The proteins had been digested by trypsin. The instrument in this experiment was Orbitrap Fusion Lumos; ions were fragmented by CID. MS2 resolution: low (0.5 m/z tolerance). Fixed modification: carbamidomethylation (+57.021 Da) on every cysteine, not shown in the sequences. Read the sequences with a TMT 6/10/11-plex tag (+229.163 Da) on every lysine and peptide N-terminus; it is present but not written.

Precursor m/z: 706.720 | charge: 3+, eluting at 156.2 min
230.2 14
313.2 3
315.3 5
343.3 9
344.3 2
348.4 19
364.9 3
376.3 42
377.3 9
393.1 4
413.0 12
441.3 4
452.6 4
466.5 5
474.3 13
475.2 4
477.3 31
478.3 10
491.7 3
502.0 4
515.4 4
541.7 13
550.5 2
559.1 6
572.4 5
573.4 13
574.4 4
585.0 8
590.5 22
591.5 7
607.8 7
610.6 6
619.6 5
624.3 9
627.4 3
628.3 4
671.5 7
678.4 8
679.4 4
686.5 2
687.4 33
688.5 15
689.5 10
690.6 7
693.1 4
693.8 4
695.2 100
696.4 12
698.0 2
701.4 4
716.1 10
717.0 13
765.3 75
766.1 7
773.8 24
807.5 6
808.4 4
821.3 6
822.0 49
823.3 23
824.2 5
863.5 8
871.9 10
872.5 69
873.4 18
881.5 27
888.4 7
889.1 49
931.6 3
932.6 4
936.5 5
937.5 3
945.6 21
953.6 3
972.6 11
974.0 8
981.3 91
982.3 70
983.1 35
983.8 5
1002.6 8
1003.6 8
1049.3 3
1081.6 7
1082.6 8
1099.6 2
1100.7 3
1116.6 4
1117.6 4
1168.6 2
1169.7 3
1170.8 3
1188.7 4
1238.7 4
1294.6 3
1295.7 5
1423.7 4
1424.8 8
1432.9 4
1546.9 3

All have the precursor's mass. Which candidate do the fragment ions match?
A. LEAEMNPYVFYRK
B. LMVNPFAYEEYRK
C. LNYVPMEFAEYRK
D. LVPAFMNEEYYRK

B, namely LMVNPFAYEEYRK. Match counts for b and y ions: 8 for A, 22 for B, 10 for C and 11 for D.

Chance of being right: 99%
Explained peaks: 376.3 -> y1, 348.4 -> y3++, 413.0 -> y4++, 953.6 -> y5, 477.3 -> y5++, 1116.6 -> y6, 559.1 -> y6++, 773.8 -> y10++, 823.3 -> y11++, 888.4 -> y12++, 343.3 -> b1, 474.3 -> b2, 573.4 -> b3, 687.4 -> b4, 931.6 -> b6, 466.5 -> b6++, 1002.6 -> b7, 502.0 -> b7++, 1294.6 -> b9, 1423.7 -> b10, 871.9 -> b12++, 515.4 -> y2-NH3, 678.4 -> y3-NH3, 807.5 -> y4-NH3, 936.5 -> y5-NH3, 1099.6 -> y6-NH3, 1169.7 -> y7-H2O, 315.3 -> a1, 377.3 -> y1 isotope, 475.2 -> b2 isotope, 679.4 -> y3-NH3 isotope, 688.5 -> b4 isotope, 808.4 -> y4-NH3 isotope, 937.5 -> y5-NH3 isotope